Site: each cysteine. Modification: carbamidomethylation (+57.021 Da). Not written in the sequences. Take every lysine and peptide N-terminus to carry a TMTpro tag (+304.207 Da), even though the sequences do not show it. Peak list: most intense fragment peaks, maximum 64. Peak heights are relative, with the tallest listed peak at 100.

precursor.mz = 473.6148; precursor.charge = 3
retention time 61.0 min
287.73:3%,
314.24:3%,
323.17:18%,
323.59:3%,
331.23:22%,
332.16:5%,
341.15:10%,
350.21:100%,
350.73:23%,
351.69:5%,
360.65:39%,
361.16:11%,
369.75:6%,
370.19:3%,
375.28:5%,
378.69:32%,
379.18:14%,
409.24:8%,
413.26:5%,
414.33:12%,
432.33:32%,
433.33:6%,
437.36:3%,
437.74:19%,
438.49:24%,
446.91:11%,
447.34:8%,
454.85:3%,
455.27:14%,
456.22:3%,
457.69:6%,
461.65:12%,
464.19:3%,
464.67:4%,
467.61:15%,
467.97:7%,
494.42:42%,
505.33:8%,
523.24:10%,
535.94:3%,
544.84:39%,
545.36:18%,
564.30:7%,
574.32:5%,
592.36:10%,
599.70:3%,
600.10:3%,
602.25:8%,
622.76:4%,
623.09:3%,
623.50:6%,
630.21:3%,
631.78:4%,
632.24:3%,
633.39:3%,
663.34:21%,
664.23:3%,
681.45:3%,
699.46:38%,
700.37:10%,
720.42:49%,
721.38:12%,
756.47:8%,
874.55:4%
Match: SLSAGPGLTGVR (prob. 0.99)
Mods: only the fixed ones
Error: +0.8 ppm
Share of listed intensity explained: 63%
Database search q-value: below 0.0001
Source protein: OpcA, an allosteric effector of glucose-6-phosphate dehydrogenase, actinobacterial (KY5_1862, A0A291Q515)
Protein positions: 230-241
Precursor neutral mass: 1417.823 Da
Order taken from the database: S1-L2, G10-R12
Ions assigned:
287.73:3% [?],
314.24:3% [y_3-NH3],
323.17:18% [?],
323.59:3% [?],
331.23:22% [y_3],
332.16:5% [?],
341.15:10% [?],
350.21:100% [y_7 2+],
350.73:23% [?],
351.69:5% [?],
360.65:39% [?],
361.16:11% [?],
369.75:6% [?],
370.19:3% [?],
375.28:5% [?],
378.69:32% [y_8 2+],
379.18:14% [?],
409.24:8% [b_6 2+],
413.26:5% [?],
414.33:12% [y_9 2+ or y_4-H2O],
432.33:32% [y_4],
433.33:6% [y_4 isotope],
437.36:3% [?],
437.74:19% [b_7 2+],
438.49:24% [?],
446.91:11% [?],
447.34:8% [?],
454.85:3% [?],
455.27:14% [?],
456.22:3% [?],
457.69:6% [?],
461.65:12% [?],
464.19:3% [?],
464.67:4% [?],
467.61:15% [parent-H2O 3+],
467.97:7% [?],
494.42:42% [b_8 2+],
505.33:8% [b_2],
523.24:10% [?],
535.94:3% [?],
544.84:39% [b_9 2+],
545.36:18% [y_5],
564.30:7% [?],
574.32:5% [b_3-H2O],
592.36:10% [b_3],
599.70:3% [?],
600.10:3% [?],
602.25:8% [?],
622.76:4% [?],
623.09:3% [?],
623.50:6% [?],
630.21:3% [?],
631.78:4% [?],
632.24:3% [?],
633.39:3% [?],
663.34:21% [b_4],
664.23:3% [b_4 isotope],
681.45:3% [?],
699.46:38% [y_7],
700.37:10% [y_7 isotope],
720.42:49% [b_5],
721.38:12% [b_5 isotope],
756.47:8% [y_8],
874.55:4% [b_7]

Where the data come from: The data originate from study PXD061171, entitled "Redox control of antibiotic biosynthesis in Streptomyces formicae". Species: Streptomyces formicae. The protein sample was treated with trypsin for digestion. Measured on Orbitrap Eclipse (CID). Fragment masses are of low resolution, good to about 0.5 m/z.